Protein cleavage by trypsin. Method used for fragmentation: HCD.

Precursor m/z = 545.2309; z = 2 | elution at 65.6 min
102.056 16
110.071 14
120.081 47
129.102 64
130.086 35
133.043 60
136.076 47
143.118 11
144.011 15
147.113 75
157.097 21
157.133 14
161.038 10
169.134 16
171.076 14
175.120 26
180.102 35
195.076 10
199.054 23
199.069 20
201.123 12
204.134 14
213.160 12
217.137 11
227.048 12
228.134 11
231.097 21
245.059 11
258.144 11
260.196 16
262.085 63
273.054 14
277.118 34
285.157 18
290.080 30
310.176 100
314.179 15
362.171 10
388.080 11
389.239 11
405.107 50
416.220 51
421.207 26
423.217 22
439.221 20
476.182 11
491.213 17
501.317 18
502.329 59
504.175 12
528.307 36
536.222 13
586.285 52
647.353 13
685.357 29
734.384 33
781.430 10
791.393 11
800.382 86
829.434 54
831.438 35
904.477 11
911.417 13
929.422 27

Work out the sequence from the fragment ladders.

For the precursor at m/z 545.2309 in charge state 2+, the neutral mass is 1088.447 Da.

Start at 19.018 (water plus a proton) and follow the y series from the C-terminus:
y1 147.113: +128.095 = K
y2 310.176: +163.063 = Y
y3 439.221: +129.045 = E
y4 586.285: +147.064 = F
y5 685.357: +99.072 = V
y6 800.382: +115.025 = D
y7 929.422: +129.040 = E
Last y ion to MH+: 160.03 = C(+57.02)

b series, reading in from the N-terminus, initial value a proton (1.007):
b2 290.080: +289.073 = tentatively C(+57.02) + E, order unknown
b3 405.107: +115.027 = D
b4 504.175: +99.068 = V

The spectrum is assigned to C[Carbamidomethyl]EDVFEYK, calculated mass 1088.448 Da.

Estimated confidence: confident
Peak labels: 102.056 [E immonium] | 120.081 [F immonium] | 129.102 [y1-18] | 130.086 [y1-17] | 133.043 [a1] | 136.076 [Y immonium] | 147.113 [y1] | 262.085 [a2] | 277.118 [FE internal] | 290.080 [b2] | 310.176 [y2] | 362.171 [DVF internal] | 405.107 [b3] | 421.207 [y3-18] | 439.221 [y3] | 476.182 [a4] | 491.213 [EDVF internal] | 504.175 [b4] | 536.222 [precursor-18^2+] | 586.285 [y4] | 685.357 [y5] | 800.382 [y6] | 911.417 [y7-18] | 929.422 [y7]